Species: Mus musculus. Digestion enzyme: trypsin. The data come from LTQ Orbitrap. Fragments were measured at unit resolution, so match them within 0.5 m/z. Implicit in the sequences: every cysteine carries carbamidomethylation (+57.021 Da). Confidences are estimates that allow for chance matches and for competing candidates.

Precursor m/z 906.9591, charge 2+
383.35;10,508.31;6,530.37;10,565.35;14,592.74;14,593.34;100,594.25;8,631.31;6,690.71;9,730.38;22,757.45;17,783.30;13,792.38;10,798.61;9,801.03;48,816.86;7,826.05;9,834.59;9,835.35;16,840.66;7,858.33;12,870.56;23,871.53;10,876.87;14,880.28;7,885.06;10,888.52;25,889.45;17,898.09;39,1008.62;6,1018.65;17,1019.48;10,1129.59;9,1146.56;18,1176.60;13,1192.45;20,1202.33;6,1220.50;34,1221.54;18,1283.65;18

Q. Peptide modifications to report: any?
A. Yes, it bears a heavy SILAC label on R15.

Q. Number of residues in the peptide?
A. 15 residues long.

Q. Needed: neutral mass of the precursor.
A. 1811.904 Da. Working: subtract the proton mass 1.00728 from the m/z, then multiply by 2.

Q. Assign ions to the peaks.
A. 593.34 = y5; 730.38 = y6; 858.33 = y7; 1018.65 = y8; 1146.56 = y9; 1283.65 = y10; 801.03 = y13++; 530.37 = b5; 1220.50 = b10; 816.86 = b14++; 840.66 = y7-H2O; 1129.59 = y9-NH3; 383.35 = y3 or b4-H2O; 757.45 = y12++ or b13-H2O++; 898.09 = precursor-H2O++; 594.25 = y5 isotope; 1019.48 = y8 isotope; 1221.54 = b10 isotope

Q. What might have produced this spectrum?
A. LVSTEHQCQHPLTTR[+6.0201]
Conf.: confident
Alternative assignments: none

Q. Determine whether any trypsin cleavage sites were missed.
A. The peptide contains none.